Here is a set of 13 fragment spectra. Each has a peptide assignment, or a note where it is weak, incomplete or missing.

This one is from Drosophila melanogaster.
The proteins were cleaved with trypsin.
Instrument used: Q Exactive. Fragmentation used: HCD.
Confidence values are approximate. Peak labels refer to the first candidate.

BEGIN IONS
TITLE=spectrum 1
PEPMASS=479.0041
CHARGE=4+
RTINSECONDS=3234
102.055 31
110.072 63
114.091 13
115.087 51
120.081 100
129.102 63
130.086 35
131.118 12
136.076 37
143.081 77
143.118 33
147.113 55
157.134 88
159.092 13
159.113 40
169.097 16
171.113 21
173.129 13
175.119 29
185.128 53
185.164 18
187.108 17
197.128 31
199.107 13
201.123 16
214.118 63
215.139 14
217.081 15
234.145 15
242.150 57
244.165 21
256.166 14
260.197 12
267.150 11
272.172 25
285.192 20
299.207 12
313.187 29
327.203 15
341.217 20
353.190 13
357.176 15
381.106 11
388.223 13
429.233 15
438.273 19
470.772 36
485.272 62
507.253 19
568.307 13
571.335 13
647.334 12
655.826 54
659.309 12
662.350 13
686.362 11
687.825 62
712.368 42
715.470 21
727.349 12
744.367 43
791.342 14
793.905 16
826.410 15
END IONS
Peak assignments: {"y1": 147.113, "y2": 234.145, "y4": 388.223, "y5": 485.272, "y12^2": 659.309, "y13^2": 687.825, "y14^2": 744.367, "y15^2": 793.905, "b2": 185.128, "b3": 256.166, "b4": 327.203, "y1-H2O": 129.102, "y1-NH3": 130.086, "y6-CH4SO": 568.307, "y13-CH4SO^2": 655.826, "y14-CH4SO^2": 712.368, "a2": 157.134, "a4": 299.207, "AAA internal": 214.118, "AAV internal": 242.150, "AAAV internal": 313.187, "AVLG internal": 341.217, "imm(H)": 110.072}
Best hit: LAAAVLGGVEQIHM(ox)PPGSK, carrying a sodium ion in place of a proton (+21.982 Da) at an undetermined site, probability 85% / LAAAVLGGVEQIH(ox)MPPGSK with a sodium ion in place of a proton (+21.982 Da) (unlocalised), probability 5%

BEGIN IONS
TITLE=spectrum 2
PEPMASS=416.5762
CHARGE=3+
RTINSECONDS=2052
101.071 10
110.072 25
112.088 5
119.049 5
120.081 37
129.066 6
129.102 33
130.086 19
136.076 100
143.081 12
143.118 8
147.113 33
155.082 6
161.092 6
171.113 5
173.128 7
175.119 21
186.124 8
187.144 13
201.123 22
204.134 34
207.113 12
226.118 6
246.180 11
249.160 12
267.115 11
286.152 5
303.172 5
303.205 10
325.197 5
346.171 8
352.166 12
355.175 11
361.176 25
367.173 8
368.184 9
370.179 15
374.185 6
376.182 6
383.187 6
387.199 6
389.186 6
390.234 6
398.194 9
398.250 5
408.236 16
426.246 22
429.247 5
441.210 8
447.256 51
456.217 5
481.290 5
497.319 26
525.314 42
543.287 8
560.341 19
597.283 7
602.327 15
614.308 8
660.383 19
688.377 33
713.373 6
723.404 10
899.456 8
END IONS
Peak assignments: {"y1": 147.113, "y2": 204.134, "y3": 303.205, "y4": 390.234, "y5": 447.256, "y6": 560.341, "y7": 723.404, "b3": 325.197, "b4": 426.246, "b5": 525.314, "b6": 688.377, "y1-H2O": 129.102, "y1-NH3": 130.086, "y2-H2O": 186.124, "y5-H2O": 429.247, "b4-H2O": 408.236, "a4": 398.250, "a5": 497.319, "a6": 660.383, "IG-CO internal": 143.118, "IG internal": 171.113, "TV-CO internal": 173.128, "TV internal": 201.123, "imm(R-NH3)": 112.088, "imm(Y)": 136.076}
Best hit: RPATVYIGSVGK, probability 99%
Calculated mass: 1246.7034 Da; Error: +2.7 ppm; Explained intensity: 58%; Bond coverage: 9 of 11; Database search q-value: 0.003

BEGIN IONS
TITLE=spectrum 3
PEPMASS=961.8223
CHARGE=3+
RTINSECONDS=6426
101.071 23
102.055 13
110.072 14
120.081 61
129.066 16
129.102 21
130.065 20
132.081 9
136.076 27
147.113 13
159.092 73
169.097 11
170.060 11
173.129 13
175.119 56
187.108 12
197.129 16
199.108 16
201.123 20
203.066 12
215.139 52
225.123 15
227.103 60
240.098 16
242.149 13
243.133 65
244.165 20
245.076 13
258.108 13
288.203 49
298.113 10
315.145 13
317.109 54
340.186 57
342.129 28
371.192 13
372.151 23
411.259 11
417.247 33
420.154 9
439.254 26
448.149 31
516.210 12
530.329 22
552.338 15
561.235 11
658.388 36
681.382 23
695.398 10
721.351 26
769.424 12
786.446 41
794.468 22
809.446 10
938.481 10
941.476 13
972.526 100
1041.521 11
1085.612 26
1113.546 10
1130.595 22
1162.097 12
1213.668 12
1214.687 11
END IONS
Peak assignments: {"y1": 175.119, "y2": 288.203, "y3": 417.247, "y4": 530.329, "y5": 658.388, "y6": 786.446, "y7": 972.526, "y8": 1085.612, "y9": 1213.668, "b2": 243.133, "b6": 695.398, "b7": 794.468, "y6-NH3": 769.424, "b2-H2O": 225.123, "a1": 102.055, "a2": 215.139, "PE-CO internal": 199.108, "PE internal": 227.103, "EQ-H2O internal": 240.098, "QI internal": 242.149, "DE internal": 245.076, "EQ internal": 258.108, "WQ internal": 315.145, "LPE internal": 340.186, "EQI internal": 371.192, "PELV internal": 439.254, "PELVL internal": 552.338, "PELVLE internal": 681.382, "imm(Q)": 101.071, "imm(W)": 159.092}
Best hit: ELLPELVLEQ(deam)MDEEQIWQQLEIR via the M+1 peak, probability 70% / ELLPELVLEQMDEEQIWQQLEIR via the M+2 peak, probability 15%

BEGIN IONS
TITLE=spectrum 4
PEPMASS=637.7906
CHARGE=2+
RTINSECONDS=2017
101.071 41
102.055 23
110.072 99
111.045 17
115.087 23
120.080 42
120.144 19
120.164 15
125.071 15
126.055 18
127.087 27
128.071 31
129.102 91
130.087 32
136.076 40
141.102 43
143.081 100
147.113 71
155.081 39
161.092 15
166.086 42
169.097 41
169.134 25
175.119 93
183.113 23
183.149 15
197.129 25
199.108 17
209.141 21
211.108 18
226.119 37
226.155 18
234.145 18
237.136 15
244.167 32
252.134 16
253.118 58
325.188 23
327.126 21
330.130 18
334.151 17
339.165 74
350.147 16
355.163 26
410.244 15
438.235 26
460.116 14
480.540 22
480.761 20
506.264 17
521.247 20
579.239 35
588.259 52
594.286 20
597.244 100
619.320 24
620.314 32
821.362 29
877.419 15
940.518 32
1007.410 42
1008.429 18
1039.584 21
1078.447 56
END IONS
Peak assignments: {"y1": 175.119, "y3": 521.247, "y6": 821.362, "y8": 1007.410, "y9": 1078.447, "y10^2": 588.259, "b2": 197.129, "b4": 325.188, "a2": 169.134, "imm(Q)": 101.071, "imm(E)": 102.055}
Best hit: VPAGENADW(diox)QR, probability 85%
Calculated mass: 1273.5687 Da; Error: -1.6 ppm; Explained intensity: 20%; Bond coverage: 7 of 10; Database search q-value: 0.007

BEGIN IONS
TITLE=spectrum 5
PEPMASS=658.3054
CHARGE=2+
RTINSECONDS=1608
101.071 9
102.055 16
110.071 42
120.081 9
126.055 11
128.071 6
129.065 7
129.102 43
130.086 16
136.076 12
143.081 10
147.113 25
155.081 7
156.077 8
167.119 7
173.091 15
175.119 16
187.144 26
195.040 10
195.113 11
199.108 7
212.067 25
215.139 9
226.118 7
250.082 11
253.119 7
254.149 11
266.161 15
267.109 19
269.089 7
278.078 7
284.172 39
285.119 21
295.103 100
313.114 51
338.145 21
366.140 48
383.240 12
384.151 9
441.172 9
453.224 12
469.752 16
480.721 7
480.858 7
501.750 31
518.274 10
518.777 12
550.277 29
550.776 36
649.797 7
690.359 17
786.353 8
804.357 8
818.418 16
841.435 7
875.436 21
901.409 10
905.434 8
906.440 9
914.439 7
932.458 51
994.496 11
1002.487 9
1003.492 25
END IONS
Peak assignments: {"y1": 147.113, "y2": 284.172, "y3": 383.240, "y6": 690.359, "y8": 818.418, "y9": 875.436, "y10": 932.458, "y11": 1003.492, "b2": 212.067, "b3": 313.114, "b4": 384.151, "b5": 441.172, "y1-H2O": 129.102, "y1-NH3": 130.086, "y2-H2O": 266.161, "y10-H2O": 914.439, "b2-NH3": 195.040, "b3-H2O": 295.103, "b4-H2O": 366.140, "a3": 285.119, "precursor-NH3^2": 649.797, "AG-CO internal": 101.071, "AG internal": 129.065, "TA-H2O internal": 155.081, "TA internal": 173.091, "imm(H)": 110.071, "imm(Y)": 136.076}
Best hit: NN(-nh3)TAGGGAGSYVHK, probability 35% / N(-nh3)NTAGGGAGSYVHK, probability 35%

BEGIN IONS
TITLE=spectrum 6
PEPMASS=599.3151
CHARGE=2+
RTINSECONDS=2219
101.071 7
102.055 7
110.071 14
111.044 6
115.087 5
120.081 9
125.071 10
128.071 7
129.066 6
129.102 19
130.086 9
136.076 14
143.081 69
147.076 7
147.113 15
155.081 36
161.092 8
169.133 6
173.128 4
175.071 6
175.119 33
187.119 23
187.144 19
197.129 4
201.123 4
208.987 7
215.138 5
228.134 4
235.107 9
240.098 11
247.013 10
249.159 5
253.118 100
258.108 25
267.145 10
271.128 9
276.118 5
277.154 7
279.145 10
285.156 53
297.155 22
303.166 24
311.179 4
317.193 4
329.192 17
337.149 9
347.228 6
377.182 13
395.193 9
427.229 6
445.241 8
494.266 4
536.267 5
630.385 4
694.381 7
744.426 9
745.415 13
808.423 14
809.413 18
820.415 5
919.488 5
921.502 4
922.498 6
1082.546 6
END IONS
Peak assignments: {"y1": 147.113, "y3": 347.228, "y4": 494.266, "y6": 694.381, "y7": 808.423, "y8": 921.502, "b2": 175.071, "b3": 276.118, "y1-H2O": 129.102, "y1-NH3": 130.086, "y6-CH4SO": 630.385, "y7-CH4SO": 744.426, "b3-H2O": 258.108, "a2": 147.076, "y8 iso1": 922.498}
Best hit: SSTINSLM(ox)TVK via the M+1 peak, probability 90%
Calculated mass: 1195.6118 Da; Explained intensity: 17%; Bond coverage: 7 of 10; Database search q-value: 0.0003

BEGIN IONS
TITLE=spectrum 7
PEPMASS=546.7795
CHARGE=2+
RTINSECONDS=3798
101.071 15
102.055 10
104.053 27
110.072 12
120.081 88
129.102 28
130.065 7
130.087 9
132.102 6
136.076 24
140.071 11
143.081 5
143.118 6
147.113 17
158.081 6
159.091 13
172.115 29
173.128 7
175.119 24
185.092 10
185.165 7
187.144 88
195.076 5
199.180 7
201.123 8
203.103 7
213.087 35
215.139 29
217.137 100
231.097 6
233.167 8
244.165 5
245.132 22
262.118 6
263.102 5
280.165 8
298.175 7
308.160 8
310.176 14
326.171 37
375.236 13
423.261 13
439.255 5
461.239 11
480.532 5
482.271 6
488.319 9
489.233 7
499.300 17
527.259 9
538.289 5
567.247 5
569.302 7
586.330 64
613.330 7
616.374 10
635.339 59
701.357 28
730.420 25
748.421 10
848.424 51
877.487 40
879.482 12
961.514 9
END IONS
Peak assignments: {"y1": 175.119, "y4": 499.300, "y5": 586.330, "y6": 701.357, "y7": 848.424, "y8": 961.514, "b2": 245.132, "y4-NH3": 482.271, "y5-NH3": 569.302, "a2": 217.137, "SPL-H2O internal": 280.165, "SPL internal": 298.175, "imm(M)": 104.053, "imm(F)": 120.081}
Best hit: MLFDSPLNR, probability 99%
Calculated mass: 1091.5434 Da; Error: +1.0 ppm; Explained intensity: 38%; Bond coverage: 6 of 8; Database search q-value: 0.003

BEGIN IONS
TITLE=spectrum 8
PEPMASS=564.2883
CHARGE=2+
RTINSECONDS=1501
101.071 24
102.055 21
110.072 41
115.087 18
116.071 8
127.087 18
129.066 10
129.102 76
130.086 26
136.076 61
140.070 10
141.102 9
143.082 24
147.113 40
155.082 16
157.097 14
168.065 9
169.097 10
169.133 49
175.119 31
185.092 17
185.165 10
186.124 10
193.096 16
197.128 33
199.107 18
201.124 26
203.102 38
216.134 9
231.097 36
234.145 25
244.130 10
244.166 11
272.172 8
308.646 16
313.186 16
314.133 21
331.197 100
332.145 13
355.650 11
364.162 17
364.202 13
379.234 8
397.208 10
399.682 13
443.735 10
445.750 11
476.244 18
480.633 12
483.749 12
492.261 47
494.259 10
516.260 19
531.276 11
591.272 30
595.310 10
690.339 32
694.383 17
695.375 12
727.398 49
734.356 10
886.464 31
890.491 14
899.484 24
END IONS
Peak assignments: {"y1": 147.113, "y2": 234.145, "y5": 476.244, "y6": 591.272, "y7": 690.339, "y9": 886.464, "y9^2": 443.735, "y10^2": 492.261, "y1-H2O": 129.102, "y1-NH3": 130.086, "y2-H2O": 216.134, "y10-NH3^2": 483.749}
Best hit: SGPPVVN(deam)GANSK, probability 98%
Calculated mass: 1126.5619 Da; Error: +0.2 ppm; Explained intensity: 26%; Bond coverage: 7 of 11; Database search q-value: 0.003

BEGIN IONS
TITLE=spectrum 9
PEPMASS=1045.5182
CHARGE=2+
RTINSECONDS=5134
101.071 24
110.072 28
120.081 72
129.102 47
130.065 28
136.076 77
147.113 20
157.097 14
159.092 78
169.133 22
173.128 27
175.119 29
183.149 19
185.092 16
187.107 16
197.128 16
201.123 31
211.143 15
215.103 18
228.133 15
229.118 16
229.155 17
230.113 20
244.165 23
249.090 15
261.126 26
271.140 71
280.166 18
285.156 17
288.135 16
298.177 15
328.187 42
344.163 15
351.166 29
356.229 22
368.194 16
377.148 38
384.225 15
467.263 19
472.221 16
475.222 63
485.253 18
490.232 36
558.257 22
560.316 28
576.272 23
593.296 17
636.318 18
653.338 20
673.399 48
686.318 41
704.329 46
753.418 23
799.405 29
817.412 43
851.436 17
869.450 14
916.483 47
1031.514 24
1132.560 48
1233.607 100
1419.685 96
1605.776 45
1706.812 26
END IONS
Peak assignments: {"y1": 175.119, "y5": 560.316, "y6": 673.399, "y8": 916.483, "y9": 1031.514, "y10": 1132.560, "y11": 1233.607, "y12": 1419.685, "y13": 1605.776, "y14": 1706.812, "b2": 157.097, "b3": 271.140, "b4": 384.225, "b5-H2O": 467.263, "b6-H2O": 653.338, "a2": 129.102, "a4": 356.229, "GNL internal": 285.156, "imm(Q)": 101.071, "imm(W)": 159.092}
Best hit: VGNLTWWTTDQDIANSLR, probability 99%
Calculated mass: 2089.0229 Da; Error: -0.5 ppm; Explained intensity: 42%; Bond coverage: 12 of 17; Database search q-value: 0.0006

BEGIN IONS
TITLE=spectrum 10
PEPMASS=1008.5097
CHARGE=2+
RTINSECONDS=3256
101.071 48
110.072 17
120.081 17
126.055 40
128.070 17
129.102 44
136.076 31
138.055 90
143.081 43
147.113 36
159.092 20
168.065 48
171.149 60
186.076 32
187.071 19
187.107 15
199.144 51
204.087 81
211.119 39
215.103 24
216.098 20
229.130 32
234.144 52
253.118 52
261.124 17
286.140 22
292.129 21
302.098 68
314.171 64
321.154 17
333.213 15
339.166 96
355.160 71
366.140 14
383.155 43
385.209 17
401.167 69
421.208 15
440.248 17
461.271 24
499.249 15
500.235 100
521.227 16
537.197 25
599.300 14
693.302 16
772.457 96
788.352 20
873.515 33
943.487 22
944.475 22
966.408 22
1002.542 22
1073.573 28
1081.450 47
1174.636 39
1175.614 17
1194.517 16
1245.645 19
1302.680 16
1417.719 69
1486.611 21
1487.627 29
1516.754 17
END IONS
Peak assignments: {"y1": 147.113, "y2": 234.144, "y3": 333.213, "y4": 461.271, "y7": 772.457, "y8": 873.515, "y9": 1002.542, "y10": 1073.573, "y11": 1174.636, "y12": 1245.645, "y13": 1302.680, "y14": 1417.719, "b2": 199.144, "b3": 314.171, "b4": 385.209, "b5": 500.235, "b6": 599.300, "y1-H2O": 129.102, "a2": 171.149, "VDA internal": 286.140, "DAD internal": 302.098, "VDAD internal": 401.167, "PTLQ internal": 440.248, "imm(Q)": 101.071}
Best hit: VVDADVN(deam)GATAETPTLQVSK, probability 90%
Calculated mass: 2015.0059 Da; Error: -0.5 ppm; Explained intensity: 45%; Bond coverage: 16 of 19

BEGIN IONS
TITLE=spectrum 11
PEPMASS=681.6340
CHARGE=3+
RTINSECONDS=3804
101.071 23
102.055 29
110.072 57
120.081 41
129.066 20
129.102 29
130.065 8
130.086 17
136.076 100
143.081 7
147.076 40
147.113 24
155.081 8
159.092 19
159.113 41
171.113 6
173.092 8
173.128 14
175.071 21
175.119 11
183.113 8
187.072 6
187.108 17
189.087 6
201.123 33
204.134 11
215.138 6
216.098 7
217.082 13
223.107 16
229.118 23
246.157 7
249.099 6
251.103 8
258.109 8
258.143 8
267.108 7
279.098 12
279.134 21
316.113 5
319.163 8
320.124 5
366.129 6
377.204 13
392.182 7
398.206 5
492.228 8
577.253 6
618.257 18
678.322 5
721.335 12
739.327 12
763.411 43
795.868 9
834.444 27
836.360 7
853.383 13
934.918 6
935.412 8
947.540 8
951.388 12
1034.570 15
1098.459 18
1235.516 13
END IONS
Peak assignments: {"y1": 147.113, "y3": 377.204, "y4": 492.228, "y6": 721.335, "y7": 836.360, "y8": 951.388, "y9": 1098.459, "y10": 1235.516, "y10^2": 618.257, "y12^2": 739.327, "y13^2": 795.868, "y14^2": 853.383, "y15^2": 934.918, "b2": 175.071, "y1-H2O": 129.102, "y1-NH3": 130.086, "y2-H2O": 258.143, "b3-H2O": 320.124, "a2": 147.076, "DT-CO internal": 189.087, "DL-CO internal": 201.123, "DT internal": 217.082, "SY-CO internal": 223.107, "DL internal": 229.118, "EH-H2O internal": 249.099, "SY internal": 251.103, "EH internal": 267.108, "YD internal": 279.098, "SYD internal": 366.129, "YDL internal": 392.182, "imm(Q)": 101.071, "imm(E)": 102.055, "imm(H)": 110.072, "imm(F)": 120.081, "imm(Y)": 136.076, "y15^2 iso1": 935.412}
Best hit: SSYDLLEHFDDTQDTEK, probability 99%
Calculated mass: 2041.8753 Da; Error: +2.4 ppm; Explained intensity: 65%; Bond coverage: 12 of 16; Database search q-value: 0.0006

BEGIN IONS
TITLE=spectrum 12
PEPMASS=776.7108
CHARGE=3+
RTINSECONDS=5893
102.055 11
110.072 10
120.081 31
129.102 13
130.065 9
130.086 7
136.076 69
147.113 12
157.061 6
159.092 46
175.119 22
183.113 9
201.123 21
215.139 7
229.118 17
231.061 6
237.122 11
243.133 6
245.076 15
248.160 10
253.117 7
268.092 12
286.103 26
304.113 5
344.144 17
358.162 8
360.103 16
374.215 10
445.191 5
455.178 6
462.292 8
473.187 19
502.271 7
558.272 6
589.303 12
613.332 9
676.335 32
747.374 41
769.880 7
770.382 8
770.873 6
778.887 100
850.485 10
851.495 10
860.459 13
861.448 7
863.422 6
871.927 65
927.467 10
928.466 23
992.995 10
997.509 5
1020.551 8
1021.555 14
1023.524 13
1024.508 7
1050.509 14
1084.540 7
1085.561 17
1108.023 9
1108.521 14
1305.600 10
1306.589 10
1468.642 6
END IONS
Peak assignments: {"y1": 175.119, "y4": 374.215, "y5": 502.271, "y6": 589.303, "y7": 676.335, "y8": 747.374, "y9": 860.459, "y10": 1023.524, "y15^2": 778.887, "y16^2": 871.927, "y17^2": 928.466, "y18^2": 992.995, "y19^2": 1050.509, "y20^2": 1108.023, "b2": 229.118, "b3": 344.144, "b4": 473.187, "b11": 1305.600, "b12": 1468.642, "y15-H2O^2": 769.880, "y15-NH3^2": 770.382, "y16-NH3^2": 863.422, "b4-H2O": 455.178, "a2": 201.123, "a4": 445.191, "EL-CO internal": 215.139, "DD internal": 231.061, "EL internal": 243.133, "DE internal": 245.076, "DEL internal": 358.162, "DDE internal": 360.103, "imm(E)": 102.055, "imm(Y)": 136.076, "imm(W)": 159.092, "y20^2 iso1": 1108.521}
Best hit: LDDELWPTALEYLASSQGAAR plus a sodium ion in place of a proton (+21.982 Da), site not determined, probability 90%

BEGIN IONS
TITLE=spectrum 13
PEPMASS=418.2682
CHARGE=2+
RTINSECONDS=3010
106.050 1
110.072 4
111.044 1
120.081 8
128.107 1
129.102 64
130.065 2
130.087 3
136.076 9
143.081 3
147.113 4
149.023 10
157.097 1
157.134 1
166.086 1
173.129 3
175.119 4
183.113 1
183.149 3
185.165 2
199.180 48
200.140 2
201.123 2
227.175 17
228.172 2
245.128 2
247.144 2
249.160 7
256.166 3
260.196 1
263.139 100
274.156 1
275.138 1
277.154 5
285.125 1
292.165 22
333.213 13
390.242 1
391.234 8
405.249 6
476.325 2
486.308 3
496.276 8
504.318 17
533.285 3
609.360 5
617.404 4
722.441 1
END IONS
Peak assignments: {"y1": 106.050, "y3": 333.213, "y4": 496.276, "y5": 609.360, "y6": 722.441, "b2": 227.175, "a2": 199.180, "YKV internal": 391.234, "IYK internal": 405.249, "IYKV internal": 504.318, "imm(Y)": 136.076}
Best hit: LLIYKVS, probability 75%